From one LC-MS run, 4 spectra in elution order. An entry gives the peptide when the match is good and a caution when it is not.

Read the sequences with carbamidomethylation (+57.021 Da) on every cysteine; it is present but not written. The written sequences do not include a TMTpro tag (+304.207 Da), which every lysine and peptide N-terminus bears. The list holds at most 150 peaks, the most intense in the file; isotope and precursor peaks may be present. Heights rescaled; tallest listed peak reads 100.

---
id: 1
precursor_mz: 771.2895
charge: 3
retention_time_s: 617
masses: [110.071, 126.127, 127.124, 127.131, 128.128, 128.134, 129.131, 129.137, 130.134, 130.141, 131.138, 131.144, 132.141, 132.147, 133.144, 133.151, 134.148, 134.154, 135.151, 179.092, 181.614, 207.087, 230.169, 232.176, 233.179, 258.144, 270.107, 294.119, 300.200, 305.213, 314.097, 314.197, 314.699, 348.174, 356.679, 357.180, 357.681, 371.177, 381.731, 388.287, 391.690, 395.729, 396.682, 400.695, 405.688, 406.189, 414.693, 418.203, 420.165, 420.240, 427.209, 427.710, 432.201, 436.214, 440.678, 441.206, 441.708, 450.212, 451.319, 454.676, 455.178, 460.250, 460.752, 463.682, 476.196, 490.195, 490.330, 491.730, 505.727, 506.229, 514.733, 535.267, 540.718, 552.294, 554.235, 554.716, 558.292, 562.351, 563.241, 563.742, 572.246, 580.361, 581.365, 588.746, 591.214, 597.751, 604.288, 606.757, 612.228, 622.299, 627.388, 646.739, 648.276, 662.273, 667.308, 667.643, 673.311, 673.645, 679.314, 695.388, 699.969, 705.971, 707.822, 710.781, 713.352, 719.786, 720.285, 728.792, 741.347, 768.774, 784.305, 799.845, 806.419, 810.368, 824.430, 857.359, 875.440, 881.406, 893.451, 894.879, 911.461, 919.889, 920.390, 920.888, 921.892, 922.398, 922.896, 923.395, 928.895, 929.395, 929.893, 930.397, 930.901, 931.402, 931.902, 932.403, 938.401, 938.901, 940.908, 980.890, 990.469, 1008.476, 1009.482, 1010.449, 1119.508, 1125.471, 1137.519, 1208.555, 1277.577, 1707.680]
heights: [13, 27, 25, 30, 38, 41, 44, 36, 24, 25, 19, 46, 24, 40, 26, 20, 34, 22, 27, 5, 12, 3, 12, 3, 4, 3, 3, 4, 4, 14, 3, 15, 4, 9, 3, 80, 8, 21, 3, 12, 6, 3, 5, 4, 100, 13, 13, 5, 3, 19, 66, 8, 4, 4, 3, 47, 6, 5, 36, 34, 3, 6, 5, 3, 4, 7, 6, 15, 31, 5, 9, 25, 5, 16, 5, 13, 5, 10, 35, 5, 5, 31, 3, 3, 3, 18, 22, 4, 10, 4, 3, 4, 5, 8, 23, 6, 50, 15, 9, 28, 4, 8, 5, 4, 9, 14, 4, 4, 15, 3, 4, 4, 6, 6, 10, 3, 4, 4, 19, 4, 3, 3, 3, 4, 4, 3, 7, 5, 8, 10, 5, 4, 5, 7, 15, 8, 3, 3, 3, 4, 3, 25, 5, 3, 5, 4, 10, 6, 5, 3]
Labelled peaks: 451.32 y1, 580.36 y2, 695.39 y3, 824.43 y4, 420.24 b1, 535.27 b2, 420.17 b4^2, 562.35 y2-H2O, 806.42 y4-H2O, 893.45 y5-H3PO4, 1008.48 y6-H3PO4, 1137.52 y7-H3PO4, 1208.56 y8-H3PO4, 604.29 b3-H3PO4, 741.35 b4-H3PO4, 371.18 b4-H3PO4^2, 454.68 b5-H3PO4^2, 490.20 b6-H3PO4^2, 554.72 b7-H3PO4^2, 612.23 b8-H3PO4^2, 110.07 immonium H, 305.21 whole tag, 126.13 tag reporter, 127.12 tag reporter, 127.13 tag reporter, 128.13 tag reporter, 128.13 tag reporter, 129.13 tag reporter, 129.14 tag reporter, 130.13 tag reporter, 130.14 tag reporter, 131.14 tag reporter, 131.14 tag reporter, 132.14 tag reporter, 132.15 tag reporter, 133.14 tag reporter, 133.15 tag reporter, 134.15 tag reporter, 134.15 tag reporter, 135.15 tag reporter, 455.18 b5-H3PO4^2 M+1, 581.37 y2 M+1, 1009.48 y6-H3PO4 M+1
Possible sequences: {"DDS(ph)HS(ph)AEDS(ph)EDEK": "98%"}

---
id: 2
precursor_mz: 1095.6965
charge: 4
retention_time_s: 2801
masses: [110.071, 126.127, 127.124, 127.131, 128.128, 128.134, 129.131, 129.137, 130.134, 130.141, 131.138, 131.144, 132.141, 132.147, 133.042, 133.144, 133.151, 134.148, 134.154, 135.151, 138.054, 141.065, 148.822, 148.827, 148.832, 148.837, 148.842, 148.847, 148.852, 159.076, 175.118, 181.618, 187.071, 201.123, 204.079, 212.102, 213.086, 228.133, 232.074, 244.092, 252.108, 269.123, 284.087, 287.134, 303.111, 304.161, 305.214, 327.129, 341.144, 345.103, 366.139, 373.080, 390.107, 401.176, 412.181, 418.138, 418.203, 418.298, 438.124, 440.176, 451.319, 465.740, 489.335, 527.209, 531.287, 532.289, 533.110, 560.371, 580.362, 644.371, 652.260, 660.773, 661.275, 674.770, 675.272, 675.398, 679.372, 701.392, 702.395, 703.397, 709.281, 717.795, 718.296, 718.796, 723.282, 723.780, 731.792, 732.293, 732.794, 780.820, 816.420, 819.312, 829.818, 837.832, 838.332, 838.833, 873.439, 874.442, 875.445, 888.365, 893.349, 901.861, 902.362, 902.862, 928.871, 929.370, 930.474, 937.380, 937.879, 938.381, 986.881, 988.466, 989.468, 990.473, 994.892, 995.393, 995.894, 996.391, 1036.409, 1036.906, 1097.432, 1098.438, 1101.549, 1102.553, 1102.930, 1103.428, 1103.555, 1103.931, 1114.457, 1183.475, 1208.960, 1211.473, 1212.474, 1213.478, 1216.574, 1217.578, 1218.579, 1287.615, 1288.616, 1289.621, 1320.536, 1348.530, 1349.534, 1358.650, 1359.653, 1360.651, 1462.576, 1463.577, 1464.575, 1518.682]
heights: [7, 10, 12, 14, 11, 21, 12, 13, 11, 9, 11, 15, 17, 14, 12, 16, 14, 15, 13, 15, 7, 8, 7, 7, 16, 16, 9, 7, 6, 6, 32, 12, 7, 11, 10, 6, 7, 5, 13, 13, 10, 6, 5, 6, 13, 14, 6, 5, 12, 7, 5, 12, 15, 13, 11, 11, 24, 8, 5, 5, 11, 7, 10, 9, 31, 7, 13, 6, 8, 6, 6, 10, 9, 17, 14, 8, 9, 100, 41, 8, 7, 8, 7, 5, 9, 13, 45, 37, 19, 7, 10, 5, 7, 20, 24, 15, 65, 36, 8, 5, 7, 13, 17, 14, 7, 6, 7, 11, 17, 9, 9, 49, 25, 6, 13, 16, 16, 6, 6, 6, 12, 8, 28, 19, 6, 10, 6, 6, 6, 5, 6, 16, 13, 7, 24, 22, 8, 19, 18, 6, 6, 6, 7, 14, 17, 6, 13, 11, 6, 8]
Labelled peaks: 175.12 y1, 304.16 y2, 418.20 y3, 531.29 y4, 644.37 y5, 701.39 y6, 816.42 y7, 873.44 y8, 988.47 y9, 1101.55 y10, 1216.57 y11, 1287.62 y12, 1358.65 y13, 1518.68 y14, 1114.46 b6, 1211.47 b7, 1348.53 b8, 674.77 b8^2, 1462.58 b9, 731.79 b9^2, 837.83 b11^2, 901.86 b12^2, 937.38 b13^2, 994.89 b14^2, 1102.93 b16^2, 287.13 y2-NH3, 401.18 y3-NH3, 1097.43 b6-NH3, 723.28 b9-NH3^2, 893.35 b12-NH3^2, 928.87 b13-NH3^2, 1036.41 b15-H2O^2, 1183.48 a7, 1320.54 a8, 159.08 int. AD-CO, 187.07 int. AD, 204.08 int. AC-CO, 212.10 int. NP, 213.09 int. PD, 228.13 int. LN, 232.07 int. AC, 244.09 int. DQ, 252.11 int. HN, 303.11 int. ACA, 327.13 int. NPD, 341.14 int. PDQ, 345.10 int. DGDG, 390.11 int. DNC, 412.18 int. PDQA, 418.14 int. DACA, 527.21 int. PDQAD, 110.07 immonium H, 133.04 immonium C(cam), 305.21 whole tag, 126.13 tag reporter, 127.12 tag reporter, 127.13 tag reporter, 128.13 tag reporter, 128.13 tag reporter, 129.13 tag reporter, 129.14 tag reporter, 130.13 tag reporter, 130.14 tag reporter, 131.14 tag reporter, 131.14 tag reporter, 132.14 tag reporter, 132.15 tag reporter, 133.14 tag reporter, 133.15 tag reporter, 134.15 tag reporter, 134.15 tag reporter, 135.15 tag reporter, 532.29 y4 M+1, 675.27 b8^2 M+1, 702.40 y6 M+1, 703.40 y6 M+2, 723.78 b9-NH3^2 M+1, 732.29 b9^2 M+1, 732.79 b9^2 M+2, 838.33 b11^2 M+1, 838.83 b11^2 M+2, 874.44 y8 M+1, 875.45 y8 M+2, 902.36 b12^2 M+1, 902.86 b12^2 M+2, 929.37 b13-NH3^2 M+1, 937.88 b13^2 M+1, 938.38 b13^2 M+2, 989.47 y9 M+1, 990.47 y9 M+2, 995.39 b14^2 M+1, 995.89 b14^2 M+2, 996.39 b14^2 M+3, 1036.91 b15-H2O^2 M+1, 1098.44 b6-NH3 M+1, 1102.55 y10 M+1, 1103.43 b16^2 M+1, 1103.56 y10 M+2, 1103.93 b16^2 M+2, 1212.47 b7 M+1, 1213.48 b7 M+2, 1217.58 y11 M+1, 1218.58 y11 M+2, 1288.62 y12 M+1, 1289.62 y12 M+2, 1349.53 b8 M+1, 1359.65 y13 M+1, 1360.65 y13 M+2, 1463.58 b9 M+1, 1464.58 b9 M+2
Possible sequences: {"CDNCPYN(-nh3)HNPDQADTDNNGEGDACAADIDGDGILNER": "45%", "CDN(-nh3)CPYNHNPDQADTDNNGEGDACAADIDGDGILNER": "30%"}

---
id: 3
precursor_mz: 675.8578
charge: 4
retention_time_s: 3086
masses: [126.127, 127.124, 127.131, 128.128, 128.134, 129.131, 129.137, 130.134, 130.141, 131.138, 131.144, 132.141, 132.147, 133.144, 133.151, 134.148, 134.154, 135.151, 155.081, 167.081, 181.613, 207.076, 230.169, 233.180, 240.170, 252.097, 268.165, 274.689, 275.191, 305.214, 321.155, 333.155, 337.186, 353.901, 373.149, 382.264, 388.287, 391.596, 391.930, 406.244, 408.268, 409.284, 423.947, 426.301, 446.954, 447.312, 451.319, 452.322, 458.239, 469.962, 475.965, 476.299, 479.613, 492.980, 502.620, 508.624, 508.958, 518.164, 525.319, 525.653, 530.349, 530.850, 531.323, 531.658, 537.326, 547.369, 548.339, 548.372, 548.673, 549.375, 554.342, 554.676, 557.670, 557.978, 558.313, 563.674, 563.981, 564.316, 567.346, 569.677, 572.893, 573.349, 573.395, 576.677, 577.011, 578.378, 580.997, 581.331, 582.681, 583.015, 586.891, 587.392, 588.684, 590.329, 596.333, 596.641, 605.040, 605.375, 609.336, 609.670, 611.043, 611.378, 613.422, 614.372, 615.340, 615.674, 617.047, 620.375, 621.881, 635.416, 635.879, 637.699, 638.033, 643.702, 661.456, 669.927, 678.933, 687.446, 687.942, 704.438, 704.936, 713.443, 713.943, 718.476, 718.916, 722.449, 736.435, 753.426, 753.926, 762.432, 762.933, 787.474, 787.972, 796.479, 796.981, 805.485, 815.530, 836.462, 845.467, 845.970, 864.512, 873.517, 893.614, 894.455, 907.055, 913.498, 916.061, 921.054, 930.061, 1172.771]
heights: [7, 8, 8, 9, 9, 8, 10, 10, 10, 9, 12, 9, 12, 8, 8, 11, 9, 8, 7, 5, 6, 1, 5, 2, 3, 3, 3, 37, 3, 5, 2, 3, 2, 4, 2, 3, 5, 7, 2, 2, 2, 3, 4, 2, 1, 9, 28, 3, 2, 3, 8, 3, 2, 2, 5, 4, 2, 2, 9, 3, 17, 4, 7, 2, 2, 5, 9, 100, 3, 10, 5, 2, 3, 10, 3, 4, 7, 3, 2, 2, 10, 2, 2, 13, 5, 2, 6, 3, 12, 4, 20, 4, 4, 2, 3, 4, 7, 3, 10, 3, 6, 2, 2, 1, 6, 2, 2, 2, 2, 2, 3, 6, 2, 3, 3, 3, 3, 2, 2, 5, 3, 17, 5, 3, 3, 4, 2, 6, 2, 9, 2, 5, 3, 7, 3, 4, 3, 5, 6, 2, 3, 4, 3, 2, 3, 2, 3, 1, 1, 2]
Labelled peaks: 451.32 y1, 548.37 y2, 274.69 y2^2, 661.46 y3, 718.48 y4, 815.53 y5, 408.27 y5^2, 893.61 b2, 447.31 b2^2, 635.88 b5^2, 530.35 b4-H3PO4^2, 1172.77 b5-H3PO4, 586.89 b5-H3PO4^2, 635.42 b6-H3PO4^2, 678.93 b7-H3PO4^2, 718.92 b7-H2O^2, 762.43 b8-H3PO4^2, 894.46 b10-H3PO4^2, 155.08 int. PG, 268.17 int. PGL, 305.21 whole tag, 126.13 tag reporter, 127.12 tag reporter, 127.13 tag reporter, 128.13 tag reporter, 128.13 tag reporter, 129.13 tag reporter, 129.14 tag reporter, 130.13 tag reporter, 130.14 tag reporter, 131.14 tag reporter, 131.14 tag reporter, 132.14 tag reporter, 132.15 tag reporter, 133.14 tag reporter, 133.15 tag reporter, 134.15 tag reporter, 134.15 tag reporter, 135.15 tag reporter, 275.19 y2^2 M+1, 452.32 y1 M+1, 530.85 b4-H3PO4^2 M+1, 549.38 y2 M+1, 587.39 b5-H3PO4^2 M+1, 762.93 b8-H3PO4^2 M+1
Possible sequences: {"KRPS(ph)LPSS(ph)PS(ph)PGLPK": "75%", "KRPS(ph)LPS(ph)SPS(ph)PGLPK": "20%"}

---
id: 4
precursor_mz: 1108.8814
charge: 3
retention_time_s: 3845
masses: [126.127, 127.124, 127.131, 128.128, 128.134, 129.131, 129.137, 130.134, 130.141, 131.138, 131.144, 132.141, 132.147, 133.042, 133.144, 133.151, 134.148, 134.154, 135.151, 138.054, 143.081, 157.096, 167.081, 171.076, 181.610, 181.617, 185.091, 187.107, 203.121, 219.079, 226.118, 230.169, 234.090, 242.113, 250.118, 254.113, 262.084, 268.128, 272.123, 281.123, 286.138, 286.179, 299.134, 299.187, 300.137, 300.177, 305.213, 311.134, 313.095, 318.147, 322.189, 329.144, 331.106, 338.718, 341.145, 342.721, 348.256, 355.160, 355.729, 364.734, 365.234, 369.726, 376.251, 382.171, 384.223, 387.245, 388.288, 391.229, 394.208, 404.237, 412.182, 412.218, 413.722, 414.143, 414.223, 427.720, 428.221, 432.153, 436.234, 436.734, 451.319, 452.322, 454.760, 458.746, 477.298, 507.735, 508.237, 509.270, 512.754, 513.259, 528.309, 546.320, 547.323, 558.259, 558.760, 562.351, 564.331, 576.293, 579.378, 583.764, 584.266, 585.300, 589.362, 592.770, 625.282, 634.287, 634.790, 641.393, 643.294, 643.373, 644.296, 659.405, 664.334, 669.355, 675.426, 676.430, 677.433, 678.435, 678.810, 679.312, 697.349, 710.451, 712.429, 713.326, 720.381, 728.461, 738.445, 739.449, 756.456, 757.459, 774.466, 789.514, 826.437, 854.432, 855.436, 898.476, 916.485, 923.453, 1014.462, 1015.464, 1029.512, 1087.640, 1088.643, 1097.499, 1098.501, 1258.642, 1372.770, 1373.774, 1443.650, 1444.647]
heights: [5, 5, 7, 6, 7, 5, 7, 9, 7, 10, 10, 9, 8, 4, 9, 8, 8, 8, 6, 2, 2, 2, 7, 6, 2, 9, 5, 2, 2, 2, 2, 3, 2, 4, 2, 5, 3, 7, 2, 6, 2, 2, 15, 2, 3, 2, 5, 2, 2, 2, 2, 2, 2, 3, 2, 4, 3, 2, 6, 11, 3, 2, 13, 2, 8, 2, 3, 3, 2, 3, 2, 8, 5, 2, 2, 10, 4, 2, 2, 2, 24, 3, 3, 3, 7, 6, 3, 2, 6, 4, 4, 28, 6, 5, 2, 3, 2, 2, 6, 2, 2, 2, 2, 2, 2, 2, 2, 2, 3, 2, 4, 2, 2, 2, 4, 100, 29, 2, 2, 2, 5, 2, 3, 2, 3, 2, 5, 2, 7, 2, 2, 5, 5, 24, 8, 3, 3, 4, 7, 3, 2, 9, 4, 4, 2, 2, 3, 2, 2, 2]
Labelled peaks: 451.32 y1, 579.38 y2, 676.43 y3, 338.72 y3^2, 789.51 y4, 1087.64 y7, 1372.77 y10, 376.25 b1, 477.30 b2, 644.30 b3, 854.43 b5, 1014.46 b6, 562.35 y2-NH3, 659.41 y3-NH3, 546.32 b3-H3PO4, 643.37 b4-H3PO4, 756.46 b5-H3PO4, 916.49 b6-H3PO4, 1097.50 b7-H2O, 1443.65 b11-H2O, 348.26 a1, 826.44 a5, 157.10 int. SP-CO, 167.08 int. SP-H2O, 185.09 int. SP, 187.11 int. VS, 219.08 int. SM, 226.12 int. PQ, 234.09 int. CT-CO, 254.11 int. SSP-H2O, 262.08 int. CT, 268.13 int. PST-H2O, 272.12 int. SSP, 281.12 int. PSN-H2O, 286.14 int. PST, 299.13 int. PSN, 300.14 int. SMV-H2O, 318.15 int. SMV, 412.22 int. PSNI, 509.27 int. PSNIP, 584.27 int. PSTPSN, 133.04 immonium C(cam), 305.21 whole tag, 126.13 tag reporter, 127.12 tag reporter, 127.13 tag reporter, 128.13 tag reporter, 128.13 tag reporter, 129.13 tag reporter, 129.14 tag reporter, 130.13 tag reporter, 130.14 tag reporter, 131.14 tag reporter, 131.14 tag reporter, 132.14 tag reporter, 132.15 tag reporter, 133.14 tag reporter, 133.15 tag reporter, 134.15 tag reporter, 134.15 tag reporter, 135.15 tag reporter, 452.32 y1 M+1, 547.32 b3-H3PO4 M+1, 677.43 y3 M+1, 678.44 y3 M+2, 757.46 b5-H3PO4 M+1, 855.44 b5 M+1, 1015.46 b6 M+1, 1088.64 y7 M+1, 1098.50 b7-H2O M+1, 1373.77 y10 M+1, 1444.65 b11-H2O M+1
Possible sequences: {"ATS(ph)PLCTSTASMVSSSPSTPSNIPQK": "90%"}

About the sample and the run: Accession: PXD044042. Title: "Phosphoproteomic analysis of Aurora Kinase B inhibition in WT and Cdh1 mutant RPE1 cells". The biological material was derived from Homo sapiens. The sample: strain: RPE1; material: cells; tmt mix: wild type and Cdh1 mutant, barasertib and untreated. The digesting enzyme was trypsin. Fragmentation was carried out by HCD, with Orbitrap Eclipse as the instrument.